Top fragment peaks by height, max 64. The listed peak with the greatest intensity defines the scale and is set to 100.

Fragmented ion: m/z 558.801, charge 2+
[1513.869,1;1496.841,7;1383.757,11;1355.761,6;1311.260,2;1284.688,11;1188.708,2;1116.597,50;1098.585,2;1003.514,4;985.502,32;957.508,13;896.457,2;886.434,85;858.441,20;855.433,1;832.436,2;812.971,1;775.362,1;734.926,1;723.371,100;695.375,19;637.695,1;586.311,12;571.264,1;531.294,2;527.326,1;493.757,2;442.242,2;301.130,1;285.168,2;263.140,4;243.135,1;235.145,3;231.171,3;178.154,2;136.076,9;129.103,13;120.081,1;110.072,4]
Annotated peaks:
m/z 110.072: Imm-H
m/z 120.081: Imm-F
m/z 136.076: Imm-Y
m/z 231.171: y2
m/z 235.145: YV-CO internal
m/z 263.140: YV internal
m/z 285.168: b2
m/z 301.130: HY internal
m/z 531.294: y4
m/z 586.311: b5
m/z 695.375: a6
m/z 723.371: b6
m/z 832.436: y7
m/z 858.441: a7
m/z 886.434: b7
m/z 957.508: a8
m/z 985.502: b8
m/z 1116.597: parent
Matches:
1. RQPGFHYVL (confidence 99%)
Mods: none
Chemical formula: C53H77N15O12
Monoisotopic mass: 1115.5876 Da
Backbone bonds with an ion: 5 of 8
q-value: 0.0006
Taxon: Homo sapiens
Observed mass: 1115.587 Da
Order not shown by the fragments: R1-Q2, P3-F5

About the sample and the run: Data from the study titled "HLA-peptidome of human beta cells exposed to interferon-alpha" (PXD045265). The sample analysed here came from Homo sapiens. HLA-I immunoprecipitation with W6/32 antibody, peptides eluted in 10% acetic acid, fractionated by RP-HPLC (odd/even pools), analysed on Ultimate 3000 RSLCnano with Fusion Lumos, C18 column, DDA, label-free. The analysis was done without digesting the sample with a protease.